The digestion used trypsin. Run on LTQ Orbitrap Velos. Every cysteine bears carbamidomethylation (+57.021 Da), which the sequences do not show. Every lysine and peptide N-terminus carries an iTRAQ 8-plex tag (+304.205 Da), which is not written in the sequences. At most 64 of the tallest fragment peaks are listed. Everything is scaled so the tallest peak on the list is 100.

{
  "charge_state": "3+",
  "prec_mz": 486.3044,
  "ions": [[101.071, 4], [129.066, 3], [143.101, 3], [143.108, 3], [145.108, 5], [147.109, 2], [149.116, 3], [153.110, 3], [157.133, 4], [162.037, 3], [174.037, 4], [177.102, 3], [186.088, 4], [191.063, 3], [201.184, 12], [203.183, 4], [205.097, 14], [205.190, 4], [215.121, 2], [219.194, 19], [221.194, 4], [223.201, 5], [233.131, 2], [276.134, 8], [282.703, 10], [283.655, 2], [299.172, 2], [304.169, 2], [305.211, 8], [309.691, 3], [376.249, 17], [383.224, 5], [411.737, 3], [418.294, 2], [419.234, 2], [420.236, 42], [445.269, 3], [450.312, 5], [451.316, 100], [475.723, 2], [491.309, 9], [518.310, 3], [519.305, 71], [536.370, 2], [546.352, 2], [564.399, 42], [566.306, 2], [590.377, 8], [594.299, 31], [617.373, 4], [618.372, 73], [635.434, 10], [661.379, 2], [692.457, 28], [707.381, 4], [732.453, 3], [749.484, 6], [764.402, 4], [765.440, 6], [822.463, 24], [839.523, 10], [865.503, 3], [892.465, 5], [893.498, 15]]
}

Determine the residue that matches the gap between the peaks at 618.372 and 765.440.
Gap of 147.068 observed, consistent with residue mass 147.068 for phenylalanine (F).

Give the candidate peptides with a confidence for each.
DVVFGALK
Conf.: 0.99

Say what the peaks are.
101.071: int(GA-CO), 129.066: int(GA), 177.102: int(FG-CO), 205.097: int(FG), 276.134: int(FGA), 282.703: y(2)++, 305.211: intact tag, 420.236: b(1), 451.316: y(1), 491.309: a(2), 519.305: b(2), 564.399: y(2), 590.377: a(3), 618.372: b(3), 635.434: y(3), 692.457: y(4), 765.440: b(4), 822.463: b(5), 839.523: y(5), 865.503: a(6), 893.498: b(6)